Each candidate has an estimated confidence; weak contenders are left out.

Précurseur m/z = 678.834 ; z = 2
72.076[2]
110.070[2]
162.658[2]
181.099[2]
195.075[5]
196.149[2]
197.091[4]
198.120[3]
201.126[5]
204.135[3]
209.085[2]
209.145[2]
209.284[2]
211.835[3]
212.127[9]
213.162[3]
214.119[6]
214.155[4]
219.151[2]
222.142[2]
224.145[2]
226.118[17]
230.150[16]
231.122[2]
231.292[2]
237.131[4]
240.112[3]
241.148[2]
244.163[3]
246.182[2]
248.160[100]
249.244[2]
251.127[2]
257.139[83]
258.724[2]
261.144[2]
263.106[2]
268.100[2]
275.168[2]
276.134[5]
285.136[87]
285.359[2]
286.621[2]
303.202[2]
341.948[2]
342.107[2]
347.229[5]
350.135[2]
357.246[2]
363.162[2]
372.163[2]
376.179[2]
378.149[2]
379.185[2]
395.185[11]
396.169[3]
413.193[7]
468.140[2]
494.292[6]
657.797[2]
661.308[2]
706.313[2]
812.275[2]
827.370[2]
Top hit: HFQTFSDFVTK
Est. probability: 0.99
PTMs: none; Formula: C64H89N15O18; Backbone bonds with an ion: 6 of 10
Peak annotations: 248.160 -> y2, 285.136 -> b2, 257.139 -> a2, 230.150 -> y2-H2O, 395.185 -> b3-H2O, 413.193 -> b3, 494.292 -> y4, 276.134 -> int. FQ, 347.229 -> y3, 396.169 -> b3-NH3, 350.135 -> int. FSD, 661.308 -> b5, 110.070 -> H immonium

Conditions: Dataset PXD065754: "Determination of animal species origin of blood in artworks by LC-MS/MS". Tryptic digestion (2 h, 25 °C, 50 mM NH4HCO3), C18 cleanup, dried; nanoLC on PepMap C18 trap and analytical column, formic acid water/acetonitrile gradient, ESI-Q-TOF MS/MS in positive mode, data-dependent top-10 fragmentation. Proteolysis: trypsin. The instrument was timsTOF HT.